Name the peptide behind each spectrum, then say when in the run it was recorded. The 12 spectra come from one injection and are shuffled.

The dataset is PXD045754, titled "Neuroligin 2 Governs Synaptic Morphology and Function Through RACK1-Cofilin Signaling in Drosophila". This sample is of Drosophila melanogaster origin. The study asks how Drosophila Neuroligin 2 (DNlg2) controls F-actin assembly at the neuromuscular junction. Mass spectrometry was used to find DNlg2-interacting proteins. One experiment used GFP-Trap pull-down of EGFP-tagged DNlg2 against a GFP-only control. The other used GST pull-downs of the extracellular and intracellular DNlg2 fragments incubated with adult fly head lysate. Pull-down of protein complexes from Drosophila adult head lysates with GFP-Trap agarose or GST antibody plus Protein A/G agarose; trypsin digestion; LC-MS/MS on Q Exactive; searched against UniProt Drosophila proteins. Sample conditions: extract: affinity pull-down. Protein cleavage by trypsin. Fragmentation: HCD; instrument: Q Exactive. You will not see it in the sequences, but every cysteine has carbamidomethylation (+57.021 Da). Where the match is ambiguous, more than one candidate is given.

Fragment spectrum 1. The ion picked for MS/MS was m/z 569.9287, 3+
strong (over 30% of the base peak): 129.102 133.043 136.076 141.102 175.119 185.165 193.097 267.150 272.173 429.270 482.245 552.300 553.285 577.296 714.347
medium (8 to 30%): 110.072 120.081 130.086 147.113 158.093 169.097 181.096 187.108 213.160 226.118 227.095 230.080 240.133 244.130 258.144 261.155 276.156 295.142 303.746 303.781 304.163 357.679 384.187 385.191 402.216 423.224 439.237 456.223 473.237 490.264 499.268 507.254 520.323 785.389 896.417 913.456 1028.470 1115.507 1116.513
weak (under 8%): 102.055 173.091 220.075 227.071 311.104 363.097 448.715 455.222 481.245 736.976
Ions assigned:
| m/z | ion |
|---|---|
| 175.119 | y1 |
| 304.163 | y2 |
| 490.264 | y4 |
| 577.296 | y5 |
| 714.347 | y6 |
| 357.679 | y6^2 |
| 785.389 | y7 |
| 913.456 | y8 |
| 1028.470 | y9 |
| 1115.507 | y10 |
| 213.160 | b2 |
| 158.093 | y1-17 |
| 473.237 | y4-17 |
| 384.187 | y7-18^2 |
| 896.417 | y8-17 |
| 448.715 | y8-17^2 |
| 185.165 | a2 |
| 363.097 | int CSD |
| 102.055 | imm. E |
| 110.072 | imm. H |
| 133.043 | imm. C(cam) |
| 136.076 | imm. Y |
| 1116.513 | y10 M+1 |
Sequence: LVGYCSDQAHSSVER (0.99)
RT: 27.0 min

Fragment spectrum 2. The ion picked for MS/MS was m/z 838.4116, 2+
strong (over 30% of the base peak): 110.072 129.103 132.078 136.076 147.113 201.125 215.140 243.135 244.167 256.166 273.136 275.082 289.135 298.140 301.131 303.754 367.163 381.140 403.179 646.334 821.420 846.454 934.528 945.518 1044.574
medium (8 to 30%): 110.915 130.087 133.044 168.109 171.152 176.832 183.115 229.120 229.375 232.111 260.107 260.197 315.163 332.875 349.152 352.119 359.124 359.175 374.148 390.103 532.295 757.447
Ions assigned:
| m/z | ion |
|---|---|
| 147.113 | y1 |
| 244.167 | y2 |
| 532.295 | y4 |
| 646.334 | y5 |
| 846.454 | y7 |
| 945.518 | y8 |
| 243.135 | b2 |
| 129.103 | y1-18 |
| 130.087 | y1-17 |
| 215.140 | a2 |
| 359.124 | int EDN |
| 359.175 | int CVV |
| 403.179 | int NCK |
| 133.044 | imm. C(cam) |
Sequence: LEDNCVVTVNCKPK (0.99)
RT: 29.2 min

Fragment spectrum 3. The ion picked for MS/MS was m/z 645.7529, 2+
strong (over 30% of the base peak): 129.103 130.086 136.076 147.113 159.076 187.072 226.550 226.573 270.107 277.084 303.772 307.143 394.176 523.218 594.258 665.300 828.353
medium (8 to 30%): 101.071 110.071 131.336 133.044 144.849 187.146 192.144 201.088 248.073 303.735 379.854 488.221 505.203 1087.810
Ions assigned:
| m/z | ion |
|---|---|
| 147.113 | y1 |
| 307.143 | y2 |
| 394.176 | y3 |
| 523.218 | y4 |
| 594.258 | y5 |
| 665.300 | y6 |
| 828.353 | y7 |
| 187.072 | b2 |
| 129.103 | y1-18 |
| 130.086 | y1-17 |
| 505.203 | y4-18 |
| 270.107 | b3-64 |
| 159.076 | a2 |
| 201.088 | int AE |
| 277.084 | int M[Oxidation]E |
| 133.044 | imm. C(cam) |
| 136.076 | imm. Y |
Sequence: DAM[Oxidation]EYAAESCK (0.99)
RT: 28.8 min

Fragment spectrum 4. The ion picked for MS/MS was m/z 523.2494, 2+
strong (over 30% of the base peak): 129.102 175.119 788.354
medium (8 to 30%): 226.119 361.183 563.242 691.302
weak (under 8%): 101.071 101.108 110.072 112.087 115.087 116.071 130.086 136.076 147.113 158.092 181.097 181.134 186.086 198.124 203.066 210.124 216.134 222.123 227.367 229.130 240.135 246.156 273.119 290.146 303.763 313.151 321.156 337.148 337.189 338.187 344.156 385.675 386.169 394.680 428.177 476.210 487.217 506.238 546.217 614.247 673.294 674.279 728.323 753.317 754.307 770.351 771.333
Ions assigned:
| m/z | ion |
|---|---|
| 175.119 | y1 |
| 290.146 | y2 |
| 361.183 | y3 |
| 476.210 | y4 |
| 563.242 | y5 |
| 691.302 | y6 |
| 788.354 | y7 |
| 394.680 | y7^2 |
| 158.092 | y1-17 |
| 273.119 | y2-17 |
| 344.156 | y3-17 |
| 546.217 | y5-17 |
| 673.294 | y6-18 |
| 674.279 | y6-17 |
| 337.148 | y6-18^2 |
| 771.333 | y7-17 |
| 385.675 | y7-18^2 |
| 386.169 | y7-17^2 |
| 240.135 | b2-18 |
| 337.189 | b3-18 |
| 198.124 | int PQ-28 |
| 203.066 | int SD |
| 226.119 | int PQ |
| 313.151 | int PQS |
| 428.177 | int PQSD |
| 614.247 | int PQSDAD |
| 101.071 | imm. Q |
| 101.108 | imm. K |
| 112.087 | imm. R-17 |
Sequence: [Acetyl]-SKPQSDADR (0.99)
RT: 9.4 min

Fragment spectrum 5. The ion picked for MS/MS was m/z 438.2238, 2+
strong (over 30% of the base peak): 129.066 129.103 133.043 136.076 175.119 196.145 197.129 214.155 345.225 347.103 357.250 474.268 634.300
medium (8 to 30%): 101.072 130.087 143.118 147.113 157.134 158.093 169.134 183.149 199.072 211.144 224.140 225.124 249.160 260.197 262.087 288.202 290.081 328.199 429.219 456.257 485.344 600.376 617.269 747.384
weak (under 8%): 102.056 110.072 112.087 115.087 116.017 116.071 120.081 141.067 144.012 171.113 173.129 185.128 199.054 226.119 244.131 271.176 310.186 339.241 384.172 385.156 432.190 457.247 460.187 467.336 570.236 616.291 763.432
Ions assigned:
| m/z | ion |
|---|---|
| 175.119 | y1 |
| 288.202 | y2 |
| 345.225 | y3 |
| 474.268 | y4 |
| 634.300 | y5 |
| 747.384 | y6 |
| 158.093 | y1-17 |
| 271.176 | y2-17 |
| 328.199 | y3-17 |
| 456.257 | y4-18 |
| 616.291 | y5-18 |
| 617.269 | y5-17 |
| 224.140 | b2-18 |
| 225.124 | b2-17 |
| 384.172 | b3-18 |
| 385.156 | b3-17 |
| 570.236 | b5-18 |
| 101.072 | a1 |
| 214.155 | a2 |
| 429.219 | p-18^2 |
| 347.103 | int CEG |
| 460.187 | int ICEG |
| 102.056 | imm. E |
| 112.087 | imm. R-17 |
| 133.043 | imm. C(cam) |
Sequence: QICEGIR (0.99)
RT: 24.6 min

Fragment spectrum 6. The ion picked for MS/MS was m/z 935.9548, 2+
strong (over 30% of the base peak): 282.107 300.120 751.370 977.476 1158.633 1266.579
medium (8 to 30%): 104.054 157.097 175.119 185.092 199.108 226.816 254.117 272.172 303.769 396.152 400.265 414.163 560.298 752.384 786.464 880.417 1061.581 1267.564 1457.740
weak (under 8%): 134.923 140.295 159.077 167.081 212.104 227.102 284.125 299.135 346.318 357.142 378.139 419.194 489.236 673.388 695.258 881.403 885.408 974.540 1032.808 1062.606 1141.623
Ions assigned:
| m/z | ion |
|---|---|
| 175.119 | y1 |
| 272.172 | y2 |
| 400.265 | y3 |
| 560.298 | y4 |
| 673.388 | y5 |
| 786.464 | y6 |
| 974.540 | y8 |
| 1061.581 | y9 |
| 1158.633 | y10 |
| 1457.740 | y13 |
| 212.104 | b3 |
| 299.135 | b4 |
| 414.163 | b5 |
| 1141.623 | y10-17 |
| 396.152 | b5-18 |
| 695.258 | b8-18 |
| 282.107 | int PSD-18 |
| 300.120 | int PSD |
| 357.142 | int GPSD |
Sequence: GGPSDPSDPSSTIICKPR (0.99)
RT: 31.6 min

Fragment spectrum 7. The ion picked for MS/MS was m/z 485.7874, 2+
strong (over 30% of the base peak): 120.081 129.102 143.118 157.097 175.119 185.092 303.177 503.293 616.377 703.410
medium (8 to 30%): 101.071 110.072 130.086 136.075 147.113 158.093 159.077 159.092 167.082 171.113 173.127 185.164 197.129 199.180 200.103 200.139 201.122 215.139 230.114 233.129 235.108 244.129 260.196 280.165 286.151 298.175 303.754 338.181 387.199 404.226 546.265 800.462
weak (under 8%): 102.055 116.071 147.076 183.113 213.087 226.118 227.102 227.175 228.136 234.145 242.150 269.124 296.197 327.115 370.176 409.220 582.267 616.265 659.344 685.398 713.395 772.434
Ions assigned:
| m/z | ion |
|---|---|
| 175.119 | y1 |
| 303.177 | y2 |
| 404.226 | y3 |
| 503.293 | y4 |
| 616.377 | y5 |
| 703.410 | y6 |
| 800.462 | y7 |
| 171.113 | b2 |
| 158.093 | y1-17 |
| 286.151 | y2-17 |
| 387.199 | y3-17 |
| 685.398 | y6-18 |
| 143.118 | a2 |
| 157.097 | int PS-28 |
| 167.082 | int PS-18 |
| 173.127 | int SI-28 |
| 183.113 | int SI-18 |
| 185.092 | int PS |
| 201.122 | int SI |
| 230.114 | int TQ |
| 280.165 | int LPS-18 |
| 298.175 | int LPS |
| 101.071 | imm. Q |
Sequence: GLPSIVTQR (0.99)
RT: 42.8 min

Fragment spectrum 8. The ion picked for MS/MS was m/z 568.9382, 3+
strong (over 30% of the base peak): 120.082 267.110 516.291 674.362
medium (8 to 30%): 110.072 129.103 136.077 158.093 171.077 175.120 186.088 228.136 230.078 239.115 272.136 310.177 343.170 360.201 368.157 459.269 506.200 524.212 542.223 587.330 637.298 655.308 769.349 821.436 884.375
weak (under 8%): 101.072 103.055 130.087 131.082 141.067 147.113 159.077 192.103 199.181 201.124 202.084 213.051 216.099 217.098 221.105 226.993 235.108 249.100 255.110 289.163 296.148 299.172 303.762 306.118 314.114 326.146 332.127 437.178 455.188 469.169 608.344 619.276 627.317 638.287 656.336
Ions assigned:
| m/z | ion |
|---|---|
| 175.120 | y1 |
| 289.163 | y2 |
| 360.201 | y3 |
| 459.269 | y4 |
| 516.291 | y5 |
| 587.330 | y6 |
| 674.362 | y7 |
| 821.436 | y8 |
| 267.110 | b2 |
| 368.157 | b3 |
| 455.188 | b4 |
| 542.223 | b5 |
| 655.308 | b6 |
| 769.349 | b7 |
| 884.375 | b8 |
| 158.093 | y1-17 |
| 272.136 | y2-17 |
| 343.170 | y3-17 |
| 249.100 | b2-18 |
| 437.178 | b4-18 |
| 524.212 | b5-18 |
| 637.298 | b6-18 |
| 239.115 | a2 |
| 131.082 | int SA-28 |
| 141.067 | int SA-18 |
| 159.077 | int SA |
| 186.088 | int AN |
| 201.124 | int SI |
| 202.084 | int ND-28 |
| 216.099 | int SAG |
| 217.098 | int FS-18 |
| 228.136 | int IN |
| 230.078 | int ND |
| 235.108 | int FS |
| 299.172 | int AGVA |
| 110.072 | imm. H |
| 120.082 | imm. F |
Sequence: HETSSINDFSAGVANR (0.99)
RT: 36.9 min

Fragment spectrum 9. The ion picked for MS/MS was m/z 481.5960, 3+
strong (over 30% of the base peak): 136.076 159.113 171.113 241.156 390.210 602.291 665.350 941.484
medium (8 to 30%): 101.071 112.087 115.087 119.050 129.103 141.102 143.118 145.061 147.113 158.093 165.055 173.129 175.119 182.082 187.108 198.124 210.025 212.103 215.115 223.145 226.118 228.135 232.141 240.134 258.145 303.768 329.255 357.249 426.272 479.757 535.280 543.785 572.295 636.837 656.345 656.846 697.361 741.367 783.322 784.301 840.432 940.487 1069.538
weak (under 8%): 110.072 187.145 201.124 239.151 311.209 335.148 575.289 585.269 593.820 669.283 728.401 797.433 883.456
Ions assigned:
| m/z | ion |
|---|---|
| 175.119 | y1 |
| 232.141 | y2 |
| 390.210 | y4 |
| 602.291 | y6 |
| 479.757 | y9^2 |
| 543.785 | y10^2 |
| 636.837 | y12^2 |
| 665.350 | y13^2 |
| 171.113 | b2 |
| 258.145 | b3 |
| 158.093 | y1-17 |
| 215.115 | y2-17 |
| 585.269 | y6-17 |
| 741.367 | y7-17 |
| 840.432 | y8-17 |
| 940.487 | y9-18 |
| 941.484 | y9-17 |
| 1069.538 | y10-17 |
| 656.345 | y13-18^2 |
| 240.134 | b3-18 |
| 143.118 | a2 |
| 145.061 | int GS |
| 159.113 | int SV-28 |
| 173.129 | int TV-28 |
| 187.108 | int SV |
| 201.124 | int TV |
| 228.135 | int VQ |
| 101.071 | imm. Q |
| 112.087 | imm. R-17 |
| 656.846 | y13-18^2 M+1 |
Sequence: LGSVQTVRPDGTGR (0.99)
RT: 25.1 min

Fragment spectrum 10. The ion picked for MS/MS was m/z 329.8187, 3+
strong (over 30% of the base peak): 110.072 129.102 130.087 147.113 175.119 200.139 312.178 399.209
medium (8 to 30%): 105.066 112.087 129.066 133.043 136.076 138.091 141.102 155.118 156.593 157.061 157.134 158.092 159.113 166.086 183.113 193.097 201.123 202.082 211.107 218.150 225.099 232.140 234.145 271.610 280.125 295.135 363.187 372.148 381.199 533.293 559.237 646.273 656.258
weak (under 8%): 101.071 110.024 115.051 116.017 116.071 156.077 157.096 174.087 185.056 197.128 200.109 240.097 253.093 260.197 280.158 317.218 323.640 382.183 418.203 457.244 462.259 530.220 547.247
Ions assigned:
| m/z | ion |
|---|---|
| 175.119 | y1 |
| 312.178 | y2 |
| 156.593 | y2^2 |
| 399.209 | y3 |
| 200.109 | y3^2 |
| 559.237 | y4 |
| 280.125 | y4^2 |
| 646.273 | y5 |
| 323.640 | y5^2 |
| 158.092 | y1-17 |
| 381.199 | y3-18 |
| 382.183 | y3-17 |
| 271.610 | y4-17^2 |
| 372.148 | y6-17^2 |
| 211.107 | b2-17 |
| 200.139 | a2 |
| 174.087 | int NS-28 |
| 202.082 | int NS |
| 225.099 | int SH |
| 110.072 | imm. H |
| 112.087 | imm. R-17 |
| 133.043 | imm. C(cam) |
Sequence: NLNSCSHR (0.99)
RT: 9.8 min

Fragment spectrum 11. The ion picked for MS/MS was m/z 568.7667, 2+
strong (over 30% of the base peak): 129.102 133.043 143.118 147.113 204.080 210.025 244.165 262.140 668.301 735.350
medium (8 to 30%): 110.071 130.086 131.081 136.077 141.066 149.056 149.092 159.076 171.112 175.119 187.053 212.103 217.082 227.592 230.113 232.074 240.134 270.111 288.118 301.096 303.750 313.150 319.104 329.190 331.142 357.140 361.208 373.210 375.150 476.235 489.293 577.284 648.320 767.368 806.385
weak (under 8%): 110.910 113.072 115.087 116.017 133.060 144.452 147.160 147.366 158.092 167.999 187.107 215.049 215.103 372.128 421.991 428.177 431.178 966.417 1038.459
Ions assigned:
| m/z | ion |
|---|---|
| 147.113 | y1 |
| 262.140 | y2 |
| 361.208 | y3 |
| 476.235 | y4 |
| 577.284 | y5 |
| 648.320 | y6 |
| 735.350 | y7 |
| 806.385 | y8 |
| 966.417 | y9 |
| 171.112 | b2 |
| 331.142 | b3 |
| 129.102 | y1-18 |
| 130.086 | y1-17 |
| 143.118 | a2 |
| 212.103 | int ASA-18 |
| 230.113 | int ASA |
| 270.111 | int ATD-18 |
| 288.118 | int ATD |
| 301.096 | int CAS-18 |
| 319.104 | int CAS |
| 375.150 | int SATD |
| 431.178 | int TDVD |
| 133.043 | imm. C(cam) |
Sequence: VACASATDVDK (0.99)
RT: 15.5 min

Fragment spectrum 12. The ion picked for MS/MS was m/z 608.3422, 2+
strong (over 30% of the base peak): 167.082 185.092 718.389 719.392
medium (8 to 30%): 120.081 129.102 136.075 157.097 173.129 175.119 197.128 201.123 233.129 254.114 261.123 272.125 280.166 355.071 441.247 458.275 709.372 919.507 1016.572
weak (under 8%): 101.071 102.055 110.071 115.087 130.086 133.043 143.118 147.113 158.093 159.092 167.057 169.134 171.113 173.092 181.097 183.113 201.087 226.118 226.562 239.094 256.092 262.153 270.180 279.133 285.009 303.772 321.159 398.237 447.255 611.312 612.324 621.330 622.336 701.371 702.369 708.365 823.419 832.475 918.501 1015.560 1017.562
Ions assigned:
| m/z | ion |
|---|---|
| 175.119 | y1 |
| 262.153 | y2 |
| 458.275 | y4 |
| 621.330 | y5 |
| 718.389 | y6 |
| 918.501 | y8 |
| 1015.560 | y9 |
| 201.123 | b2 |
| 158.093 | y1-17 |
| 441.247 | y4-17 |
| 701.371 | y6-17 |
| 183.113 | b2-18 |
| 280.166 | b3-18 |
| 173.129 | a2 |
| 270.180 | a3 |
| 254.114 | int SPS-18 |
| 272.125 | int SPS |
| 136.075 | imm. Y |
Sequence: ISPSIPYPVSR (0.99)
RT: 45.3 min